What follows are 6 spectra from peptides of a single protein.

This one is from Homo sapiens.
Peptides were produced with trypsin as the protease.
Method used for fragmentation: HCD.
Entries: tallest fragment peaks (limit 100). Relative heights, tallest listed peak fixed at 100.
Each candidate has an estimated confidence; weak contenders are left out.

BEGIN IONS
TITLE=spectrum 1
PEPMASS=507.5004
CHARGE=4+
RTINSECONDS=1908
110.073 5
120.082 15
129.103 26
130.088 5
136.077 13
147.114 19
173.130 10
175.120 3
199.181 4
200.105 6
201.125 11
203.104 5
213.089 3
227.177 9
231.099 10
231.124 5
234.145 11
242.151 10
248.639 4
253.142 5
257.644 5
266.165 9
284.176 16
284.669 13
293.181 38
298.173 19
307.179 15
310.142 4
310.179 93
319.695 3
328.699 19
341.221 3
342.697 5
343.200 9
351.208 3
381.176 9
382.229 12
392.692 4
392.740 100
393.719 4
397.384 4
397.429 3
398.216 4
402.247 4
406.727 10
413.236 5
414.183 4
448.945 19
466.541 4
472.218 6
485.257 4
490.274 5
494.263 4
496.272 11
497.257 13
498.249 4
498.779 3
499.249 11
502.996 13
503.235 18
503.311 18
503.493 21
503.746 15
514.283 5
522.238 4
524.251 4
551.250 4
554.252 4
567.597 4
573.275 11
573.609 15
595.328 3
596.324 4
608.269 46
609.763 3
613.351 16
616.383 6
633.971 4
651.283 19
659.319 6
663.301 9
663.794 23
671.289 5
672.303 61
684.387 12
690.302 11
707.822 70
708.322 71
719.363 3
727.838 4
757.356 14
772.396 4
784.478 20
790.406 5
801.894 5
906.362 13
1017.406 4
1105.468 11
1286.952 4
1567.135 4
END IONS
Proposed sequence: KHFTVAQNERFDEDYK (very strong, 99%)
Identified fragments:
110.073	immonium H
120.082	immonium F
129.103	y1-H2O
130.088	y1-NH3
136.077	immonium Y
147.114	y1
173.130	internal-TV-CO
200.105	internal-AQ
201.125	internal-TV
248.639	b4-H2O++
257.644	b4++
266.165	b2
298.173	b5-H2O++
307.179	b5++
310.179	y2
342.697	b6++
398.216	b7-NH3++
406.727	b7++
413.236	b3
472.218	y11+++
485.257	internal-HFTV
496.272	b4-H2O
497.257	b4-NH3
502.996	prec-H2O++++
514.283	b4
551.250	y8++
554.252	y4
573.275	b14+++
573.609	b14+++ isotope
596.324	b5-NH3
608.269	y9++
613.351	b5
663.301	y10-H2O++
663.794	y10-NH3++
672.303	y10++
684.387	b6
707.822	y11++
708.322	y11++ isotope
757.356	y12++
801.894	b13++

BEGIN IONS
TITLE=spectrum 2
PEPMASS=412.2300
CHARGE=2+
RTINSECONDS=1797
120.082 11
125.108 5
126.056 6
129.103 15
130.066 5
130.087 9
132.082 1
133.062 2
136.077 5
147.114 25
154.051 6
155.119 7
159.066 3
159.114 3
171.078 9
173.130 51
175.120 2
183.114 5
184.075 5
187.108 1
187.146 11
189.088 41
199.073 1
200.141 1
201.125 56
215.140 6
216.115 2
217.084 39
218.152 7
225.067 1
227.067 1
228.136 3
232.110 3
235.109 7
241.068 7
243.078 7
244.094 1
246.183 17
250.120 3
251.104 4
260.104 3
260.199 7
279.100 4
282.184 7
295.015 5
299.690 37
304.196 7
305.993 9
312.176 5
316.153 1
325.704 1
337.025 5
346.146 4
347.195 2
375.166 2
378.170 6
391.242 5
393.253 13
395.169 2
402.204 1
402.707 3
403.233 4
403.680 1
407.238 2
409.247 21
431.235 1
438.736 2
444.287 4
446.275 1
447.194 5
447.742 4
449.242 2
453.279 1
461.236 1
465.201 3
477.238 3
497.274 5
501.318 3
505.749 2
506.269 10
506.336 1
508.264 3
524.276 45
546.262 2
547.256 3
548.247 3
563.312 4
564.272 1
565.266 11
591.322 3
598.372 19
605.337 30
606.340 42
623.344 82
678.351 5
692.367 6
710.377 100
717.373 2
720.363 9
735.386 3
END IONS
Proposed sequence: LSVN[Deamidated]YVK (strong, 90%)
Identified fragments:
129.103	y1-H2O
130.087	y1-NH3
136.077	immonium Y
147.114	y1
159.114	internal-SV-CO
173.130	a2
183.114	b2-H2O
187.108	internal-SV
201.125	b2
246.183	y2
251.104	internal-N[Deamidated]Y-CO
279.100	internal-N[Deamidated]Y
282.184	b3-H2O
312.176	y5++
378.170	internal-VN[Deamidated]Y
403.233	prec-H2O++
409.247	y3
465.201	internal-SVN[Deamidated]Y
477.238	internal-VN[Deamidated]YV
524.276	y4
623.344	y5
692.367	y6-H2O
710.377	y6

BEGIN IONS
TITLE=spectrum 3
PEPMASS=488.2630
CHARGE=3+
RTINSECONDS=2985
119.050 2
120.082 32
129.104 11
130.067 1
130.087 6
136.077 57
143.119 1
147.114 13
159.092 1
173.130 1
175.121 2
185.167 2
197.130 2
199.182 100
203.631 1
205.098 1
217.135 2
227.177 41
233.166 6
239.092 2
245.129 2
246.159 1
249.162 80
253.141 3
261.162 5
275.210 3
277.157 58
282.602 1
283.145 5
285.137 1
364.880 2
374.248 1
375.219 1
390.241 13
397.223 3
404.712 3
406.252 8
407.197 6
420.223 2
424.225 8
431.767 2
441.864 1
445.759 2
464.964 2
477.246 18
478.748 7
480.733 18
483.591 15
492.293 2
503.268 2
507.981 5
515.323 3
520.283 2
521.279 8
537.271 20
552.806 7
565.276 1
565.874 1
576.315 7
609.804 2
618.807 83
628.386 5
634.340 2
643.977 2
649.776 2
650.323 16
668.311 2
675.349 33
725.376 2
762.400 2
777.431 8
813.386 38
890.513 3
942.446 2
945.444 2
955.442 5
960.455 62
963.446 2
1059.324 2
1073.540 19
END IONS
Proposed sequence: ILYLFYEDMKK (very strong, 99%)
Identified fragments:
120.082	immonium F
129.104	y1-H2O
130.087	y1-NH3
136.077	immonium Y
147.114	y1
199.182	a2
203.631	y3++
227.177	b2
233.166	internal-LF-CO
249.162	internal-LY-CO
261.162	internal-LF
275.210	y2
277.157	internal-LY
390.241	b3
406.252	y3
407.197	y6++
424.225	internal-YLF
480.733	y7++
503.268	y4-H2O
521.279	y4
537.271	y8++
609.804	y9-H2O++
618.807	y9++
650.323	y5
675.349	y10++
813.386	y6
942.446	y7-H2O
960.455	y7
1073.540	y8

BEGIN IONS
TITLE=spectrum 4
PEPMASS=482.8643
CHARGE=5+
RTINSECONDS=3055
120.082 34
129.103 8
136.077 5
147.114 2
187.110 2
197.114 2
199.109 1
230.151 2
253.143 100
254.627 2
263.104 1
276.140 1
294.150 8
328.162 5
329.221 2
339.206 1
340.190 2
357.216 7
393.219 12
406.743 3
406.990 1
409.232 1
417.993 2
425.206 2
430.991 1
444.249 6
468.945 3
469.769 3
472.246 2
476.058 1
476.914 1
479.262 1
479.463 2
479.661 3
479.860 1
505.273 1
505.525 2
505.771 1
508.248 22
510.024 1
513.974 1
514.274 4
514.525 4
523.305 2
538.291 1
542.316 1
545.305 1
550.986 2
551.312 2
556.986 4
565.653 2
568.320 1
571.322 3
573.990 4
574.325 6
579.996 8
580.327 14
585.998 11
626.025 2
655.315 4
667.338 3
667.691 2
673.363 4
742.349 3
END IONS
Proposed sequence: KLDDKVLDKIVHYTSFDVM[Oxidation]K (very strong, 99%)
Identified fragments:
120.082	immonium F
129.103	y1-H2O
136.077	immonium Y
147.114	y1
197.114	y3++
230.151	y2-CH4SO
254.627	y4++
263.104	internal-FD
276.140	y2-H2O
294.150	y2
328.162	y5++
329.221	a3
339.206	b3-H2O
340.190	b3-NH3
357.216	b3
393.219	y3
444.249	a4
468.945	b12+++
472.246	b4
479.262	prec-H2O^5
479.463	prec-NH3^5
479.661	prec-NH3^5 isotope
479.860	prec-NH3^5 2nd isotope
508.248	y4
523.305	b13+++
556.986	b14+++
585.998	b15+++
655.315	y5
673.363	b17+++
742.349	y6

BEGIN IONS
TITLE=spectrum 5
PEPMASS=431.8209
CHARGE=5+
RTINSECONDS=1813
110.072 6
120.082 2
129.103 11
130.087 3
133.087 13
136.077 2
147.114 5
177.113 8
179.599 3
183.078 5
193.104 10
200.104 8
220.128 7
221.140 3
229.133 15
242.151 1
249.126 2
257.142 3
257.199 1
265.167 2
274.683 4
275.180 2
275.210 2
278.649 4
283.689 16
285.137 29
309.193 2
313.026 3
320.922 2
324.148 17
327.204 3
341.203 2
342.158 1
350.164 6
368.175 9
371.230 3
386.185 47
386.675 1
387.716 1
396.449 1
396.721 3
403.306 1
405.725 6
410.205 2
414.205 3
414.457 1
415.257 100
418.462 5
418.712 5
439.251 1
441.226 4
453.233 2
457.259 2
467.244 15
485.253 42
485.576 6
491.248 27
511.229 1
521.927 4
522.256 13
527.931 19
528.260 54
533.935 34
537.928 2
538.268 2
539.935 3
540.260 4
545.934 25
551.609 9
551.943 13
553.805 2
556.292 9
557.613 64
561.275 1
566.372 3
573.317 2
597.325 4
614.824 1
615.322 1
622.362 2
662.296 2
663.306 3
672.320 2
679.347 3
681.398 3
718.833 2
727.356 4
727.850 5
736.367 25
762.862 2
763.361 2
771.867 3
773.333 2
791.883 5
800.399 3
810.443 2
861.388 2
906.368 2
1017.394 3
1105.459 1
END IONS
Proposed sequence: HFTVAQNERFDEDYKKK (very strong, 99%)
Identified fragments:
110.072	immonium H
120.082	immonium F
129.103	y1-H2O
130.087	y1-NH3
136.077	immonium Y
147.114	y1
200.104	internal-AQ
249.126	internal-FT
257.142	a2
257.199	y2-H2O
275.210	y2
278.649	b5++
283.689	y4++
285.137	b2
341.203	y5++
368.175	b3-H2O
386.185	b3
396.721	y6-H2O++
403.306	y3
405.725	y6++
453.233	y10+++
457.259	a4
467.244	b4-H2O
485.253	b4
491.248	y11+++
528.260	y8-NH3++
533.935	y12+++
556.292	b5
557.613	y13+++
566.372	y4
614.824	y9++
615.322	y9++ isotope
679.347	y10++
681.398	y5
727.356	y11-H2O++
727.850	y11-NH3++
736.367	y11++
791.883	y12-NH3++
800.399	y12++
810.443	y6

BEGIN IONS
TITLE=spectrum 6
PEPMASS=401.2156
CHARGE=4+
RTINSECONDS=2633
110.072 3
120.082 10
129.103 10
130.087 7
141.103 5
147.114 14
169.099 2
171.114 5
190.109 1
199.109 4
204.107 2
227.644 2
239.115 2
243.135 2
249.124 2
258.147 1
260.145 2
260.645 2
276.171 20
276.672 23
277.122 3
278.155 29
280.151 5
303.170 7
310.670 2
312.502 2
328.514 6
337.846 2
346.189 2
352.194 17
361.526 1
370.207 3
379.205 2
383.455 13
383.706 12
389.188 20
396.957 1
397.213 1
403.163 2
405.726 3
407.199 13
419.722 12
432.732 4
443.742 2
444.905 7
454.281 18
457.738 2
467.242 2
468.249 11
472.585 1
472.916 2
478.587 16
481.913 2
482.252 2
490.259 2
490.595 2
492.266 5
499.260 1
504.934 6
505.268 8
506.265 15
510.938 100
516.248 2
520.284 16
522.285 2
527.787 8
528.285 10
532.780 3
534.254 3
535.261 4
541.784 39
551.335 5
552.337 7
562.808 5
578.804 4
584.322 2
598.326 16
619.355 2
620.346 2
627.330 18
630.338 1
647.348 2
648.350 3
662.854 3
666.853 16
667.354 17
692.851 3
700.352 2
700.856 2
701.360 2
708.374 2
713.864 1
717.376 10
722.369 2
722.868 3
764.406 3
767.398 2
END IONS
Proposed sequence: APTHQRFPFLEMK (very strong, 99%)
Identified fragments:
110.072	immonium H
120.082	immonium F
129.103	y1-H2O
130.087	y1-NH3
141.103	a2
147.114	y1
169.099	b2
171.114	internal-PT-CO
199.109	internal-PT
204.107	b4++
239.115	internal-TH
243.135	internal-LE
260.145	y2-H2O
260.645	y4++
278.155	y2
280.151	b7+++
312.502	b8+++
346.189	b6++
361.526	b9+++
383.455	y12++++
383.706	y12++++ isotope
389.188	y3-H2O
396.957	prec-NH3++++
419.722	b7++
444.905	y10+++
468.249	b8++
478.587	y11+++
510.938	y12+++
520.284	y4
532.780	b9-H2O++
535.261	b5
541.784	b9++
598.326	b10++
662.854	b11++
666.853	y10++
667.354	y5
708.374	y11-H2O++
717.376	y11++
764.406	y6
767.398	internal-PTHQRF

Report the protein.
Sulfotransferase 1C4 (SULT1C4, O75897).

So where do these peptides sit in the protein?
LSVNYVK (17-23), APTHQRFPFLEMK (80-92), ILYLFYEDMKK (195-205), KLDDKVLDKIVHYTSFDVMK (221-240), KHFTVAQNERFDEDYK (273-288), HFTVAQNERFDEDYKKK (274-290).

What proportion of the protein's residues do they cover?
69 of 302 residues; coverage 23%.